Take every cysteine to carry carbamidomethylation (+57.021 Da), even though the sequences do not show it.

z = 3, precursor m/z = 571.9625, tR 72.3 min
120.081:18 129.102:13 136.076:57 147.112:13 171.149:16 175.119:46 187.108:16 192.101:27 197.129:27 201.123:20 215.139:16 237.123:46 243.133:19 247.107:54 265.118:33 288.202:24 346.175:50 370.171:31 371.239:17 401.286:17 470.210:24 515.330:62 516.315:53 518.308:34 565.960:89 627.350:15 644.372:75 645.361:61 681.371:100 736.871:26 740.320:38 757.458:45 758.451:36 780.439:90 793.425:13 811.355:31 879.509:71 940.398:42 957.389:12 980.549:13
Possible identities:
1) QLERDN[Deamidated]AELENLIR | fairly confident, 85%
Mods: deamidation on N6 | Elemental formula: C71H120N22O27 | Bonds covered: 7 of 13
Peak annotations:
120.081 18 unassigned
129.102 13 unassigned
136.076 57 unassigned
147.112 13 unassigned
171.149 16 unassigned
175.119 46 y1+
187.108 16 unassigned
192.101 27 unassigned
197.129 27 unassigned
201.123 20 unassigned
215.139 16 unassigned
237.123 46 unassigned
243.133 19 unassigned
247.107 54 unassigned
265.118 33 unassigned
288.202 24 y2+
346.175 50 unassigned
370.171 31 b6-H2O++
371.239 17 unassigned
401.286 17 y3+
470.210 24 b8-H2O++
515.330 62 y4+
516.315 53 unassigned
518.308 34 unassigned
565.960 89 p-H2O+++
627.350 15 y5-NH3+
644.372 75 y5+
645.361 61 unassigned
681.371 100 unassigned
736.871 26 y12++
740.320 38 b6-NH3+
757.458 45 y6+
758.451 36 unassigned
780.439 90 unassigned
793.425 13 unassigned
811.355 31 b7-NH3+
879.509 71 unassigned
940.398 42 b8-NH3+
957.389 12 unassigned
980.549 13 unassigned

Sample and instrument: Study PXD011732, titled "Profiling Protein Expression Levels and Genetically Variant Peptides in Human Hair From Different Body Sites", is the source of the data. The specimen is from Homo sapiens. Digestion protease: trypsin. Data were collected with HCD fragmentation on Q Exactive.